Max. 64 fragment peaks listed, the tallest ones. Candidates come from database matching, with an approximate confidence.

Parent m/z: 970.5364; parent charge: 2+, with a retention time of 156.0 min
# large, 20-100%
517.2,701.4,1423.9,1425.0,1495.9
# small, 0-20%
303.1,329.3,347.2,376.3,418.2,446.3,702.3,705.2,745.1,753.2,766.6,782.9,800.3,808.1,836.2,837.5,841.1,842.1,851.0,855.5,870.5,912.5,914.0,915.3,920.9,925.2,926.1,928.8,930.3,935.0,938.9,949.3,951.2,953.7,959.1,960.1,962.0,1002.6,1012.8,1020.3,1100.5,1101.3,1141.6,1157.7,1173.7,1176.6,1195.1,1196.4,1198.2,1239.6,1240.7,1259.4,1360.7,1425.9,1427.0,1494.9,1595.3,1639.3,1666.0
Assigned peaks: y3 +GAR 303.1, y7 701.4, y8 +V 800.3, y10 +VL 1012.8, y14 1423.9, y15 +A 1494.9, b3 +M[Oxidation]QA 347.2, b4 +V 446.3, b5 +A 517.2, b9 928.8, b12 +VLV 1239.6, b3-18 329.3, a4 418.2, b12 13C 1240.7
Peptide call: M[Oxidation]QAVAPNLSVLVGELVGAR
Match probability: 0.99
Mods: oxidation on M1; Molecular formula: C84H146N24O26S; Theoretical neutral mass: 1939.0561 Da; Precursor mass error: +1.1 ppm; Share of listed intensity explained: 28%; Backbone bonds with an ion: 7 of 18

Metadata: The sample material stems from Paratrimastix pyriformis. Experimental condition: material: cells; tmt channels: differential centrifugation subcellular fractions (LOPIT). Proteolysis was carried out with trypsin. The fragmentation method was CID, and the measurements were made on Orbitrap Fusion. Expect fragment mass errors of up to 0.5 m/z.